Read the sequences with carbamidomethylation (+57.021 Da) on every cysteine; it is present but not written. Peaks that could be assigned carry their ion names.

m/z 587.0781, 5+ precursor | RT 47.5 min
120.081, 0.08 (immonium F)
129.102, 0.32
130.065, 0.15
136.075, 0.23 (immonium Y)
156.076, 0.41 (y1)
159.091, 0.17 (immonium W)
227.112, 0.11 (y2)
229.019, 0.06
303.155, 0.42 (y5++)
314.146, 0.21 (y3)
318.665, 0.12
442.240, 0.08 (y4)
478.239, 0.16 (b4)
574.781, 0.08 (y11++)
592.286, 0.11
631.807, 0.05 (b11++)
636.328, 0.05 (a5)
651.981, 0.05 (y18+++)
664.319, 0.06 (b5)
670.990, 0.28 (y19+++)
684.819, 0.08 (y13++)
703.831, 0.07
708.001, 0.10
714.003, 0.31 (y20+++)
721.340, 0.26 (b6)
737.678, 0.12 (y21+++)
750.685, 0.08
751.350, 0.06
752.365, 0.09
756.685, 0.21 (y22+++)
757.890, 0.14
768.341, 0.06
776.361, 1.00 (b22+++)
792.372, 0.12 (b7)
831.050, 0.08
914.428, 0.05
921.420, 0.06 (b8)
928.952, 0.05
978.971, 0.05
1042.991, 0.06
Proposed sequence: SRFSWGAEGQRPGFGYGGRASDYKSAH - 99%
Modifications: none | Molecular formula: C129H183N41O39 | Calculated monoisotopic mass: 2930.3597 Da | Mass error: -1.9 ppm | Matched intensity: 74% | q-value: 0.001 | Source protein: Myelin basic protein (MBP, P02686) | Protein positions: 246-272 | Peptide ends: one end was not made by the enzyme | Residues the ladder does not order: S1-S4, Q10-R11, P12-F14, G15-Y16, G17-D22

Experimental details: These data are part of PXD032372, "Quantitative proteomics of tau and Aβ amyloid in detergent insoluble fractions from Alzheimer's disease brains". The material is from Homo sapiens. Conditions of this sample: material: frontal cortex; clinical group: Alzheimer's disease. Proteins were digested with Lys-N. Note that the data were acquired on Orbitrap Eclipse with HCD fragmentation.